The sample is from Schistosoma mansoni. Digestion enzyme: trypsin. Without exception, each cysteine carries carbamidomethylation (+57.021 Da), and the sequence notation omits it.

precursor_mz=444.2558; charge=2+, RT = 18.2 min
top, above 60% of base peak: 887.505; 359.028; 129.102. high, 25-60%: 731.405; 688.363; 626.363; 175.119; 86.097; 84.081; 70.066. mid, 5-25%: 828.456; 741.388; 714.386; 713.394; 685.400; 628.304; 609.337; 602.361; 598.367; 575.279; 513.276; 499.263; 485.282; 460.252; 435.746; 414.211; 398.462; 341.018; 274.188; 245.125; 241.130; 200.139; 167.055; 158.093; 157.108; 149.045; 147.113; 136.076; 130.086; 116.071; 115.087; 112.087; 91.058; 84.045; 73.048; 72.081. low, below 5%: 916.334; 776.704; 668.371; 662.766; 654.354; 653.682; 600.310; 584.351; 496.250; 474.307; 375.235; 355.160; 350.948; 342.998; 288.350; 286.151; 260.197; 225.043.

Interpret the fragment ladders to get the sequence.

The precursor ion at m/z 444.2558 carries charge 2+, so its neutral mass is 886.497 Da.

y series, reading in from the C-terminus, initial value water plus a proton (19.018):
y1 175.119: +156.101 = R
y3 375.235: +200.116 = maybe L/I + S, or T + V; order not shown
y4 474.307: +99.072 = V
y5 602.361: +128.054 = Q
y6 731.405: +129.044 = E
Going from the last y ion to the whole peptide (MH+): 156.10 = R

b ions, from the N-terminus, starting at a proton (1.007):
b2 286.151: +285.144 = maybe E + R, or V + W; order not shown
b3 414.211: +128.060 = Q
b4 513.276: +99.065 = V
b5 626.363: +113.087 = L/I
b6 713.394: +87.031 = S
From the last b ion to the whole peptide (MH+, less water): 156.10 = R

Peptide match REQVLSR; calc. mass 886.498 Da. The ladders do not distinguish L from I.

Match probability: 99%
Labelled peaks:
* 887.505 = precursor
* 86.097 = imm L/I
* 175.119 = y1
* 731.405 = y6
* 626.363 = b5
* 513.276 = b4
* 602.361 = y5
* 713.394 = b6
* 112.087 = imm R-NH3
* 598.367 = a5
* 245.125 = y2-NH3
* 72.081 = imm V
* 158.093 = y1-NH3
* 485.282 = a4
* 414.211 = b3
* 435.746 = precursor-NH3^2+
* 157.108 = y1-H2O
* 84.045 = imm E-H2O
* 609.337 = b5-NH3
* 685.400 = a6
* 496.250 = b4-NH3
* 474.307 = y4
* 375.235 = y3
* 584.351 = y5-H2O
* 286.151 = b2